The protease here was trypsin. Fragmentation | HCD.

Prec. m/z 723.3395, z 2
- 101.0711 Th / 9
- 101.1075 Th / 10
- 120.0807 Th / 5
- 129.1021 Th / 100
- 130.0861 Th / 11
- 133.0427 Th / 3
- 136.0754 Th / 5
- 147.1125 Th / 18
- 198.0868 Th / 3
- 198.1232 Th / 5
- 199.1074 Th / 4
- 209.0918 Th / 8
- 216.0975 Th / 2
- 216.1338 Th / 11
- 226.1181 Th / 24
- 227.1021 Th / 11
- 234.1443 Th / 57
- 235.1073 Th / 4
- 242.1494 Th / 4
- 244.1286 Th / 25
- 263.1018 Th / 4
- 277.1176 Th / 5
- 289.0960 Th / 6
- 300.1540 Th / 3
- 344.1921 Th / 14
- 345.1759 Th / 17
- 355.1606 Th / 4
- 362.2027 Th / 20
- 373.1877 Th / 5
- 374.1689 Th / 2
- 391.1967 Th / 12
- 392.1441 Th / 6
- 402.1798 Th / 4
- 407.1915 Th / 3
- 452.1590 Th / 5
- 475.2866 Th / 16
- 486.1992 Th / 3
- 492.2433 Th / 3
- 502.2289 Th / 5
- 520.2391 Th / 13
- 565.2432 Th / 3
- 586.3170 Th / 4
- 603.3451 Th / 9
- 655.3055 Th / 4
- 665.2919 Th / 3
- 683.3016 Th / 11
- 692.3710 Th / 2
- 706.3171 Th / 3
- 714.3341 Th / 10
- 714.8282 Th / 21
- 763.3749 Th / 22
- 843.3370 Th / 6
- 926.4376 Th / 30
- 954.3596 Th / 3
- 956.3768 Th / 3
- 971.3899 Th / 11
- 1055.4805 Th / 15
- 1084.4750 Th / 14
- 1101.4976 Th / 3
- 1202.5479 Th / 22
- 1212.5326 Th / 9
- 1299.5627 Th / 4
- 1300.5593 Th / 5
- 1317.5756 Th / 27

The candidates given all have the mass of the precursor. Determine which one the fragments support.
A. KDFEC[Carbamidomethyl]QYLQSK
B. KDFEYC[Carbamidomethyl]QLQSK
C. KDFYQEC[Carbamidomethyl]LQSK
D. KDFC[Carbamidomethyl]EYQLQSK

B: KDFEYC[Carbamidomethyl]QLQSK.

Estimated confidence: very high
Labelled peaks:
* 147.1125 = y1
* 234.1443 = y2
* 362.2027 = y3
* 475.2866 = y4
* 603.3451 = y5
* 763.3749 = y6
* 926.4376 = y7
* 1055.4805 = y8
* 1202.5479 = y9
* 1317.5756 = y10
* 244.1286 = b2
* 391.1967 = b3
* 520.2391 = b4
* 683.3016 = b5
* 843.3370 = b6
* 971.3899 = b7
* 486.1992 = b7++
* 1084.4750 = b8
* 1212.5326 = b9
* 1299.5627 = b10
* 129.1021 = y1-H2O
* 130.0861 = y1-NH3
* 344.1921 = y3-H2O
* 345.1759 = y3-NH3
* 586.3170 = y5-NH3
* 1300.5593 = y10-NH3
* 226.1181 = b2-H2O
* 227.1021 = b2-NH3
* 373.1877 = b3-H2O
* 374.1689 = b3-NH3
* 502.2289 = b4-H2O
* 665.2919 = b5-H2O
* 954.3596 = b7-NH3
* 101.1075 = a1
* 216.1338 = a2
* 492.2433 = a4
* 655.3055 = a5
* 714.3341 = prec-H2O++
* 714.8282 = prec-NH3++
* 198.0868 = internal QS-H2O
* 216.0975 = internal QS
* 235.1073 = internal DF-CO
* 242.1494 = internal QL
* 263.1018 = internal DF
* 277.1176 = internal FE
* 289.0960 = internal C[Carbamidomethyl]Q
* 392.1441 = internal DFE
* 402.1798 = internal C[Carbamidomethyl]QL
* 452.1590 = internal YC[Carbamidomethyl]Q
* 565.2432 = internal YC[Carbamidomethyl]QL
* 101.0711 = imm. Q
* 120.0807 = imm. F
* 133.0427 = imm. C(cam)
* 136.0754 = imm. Y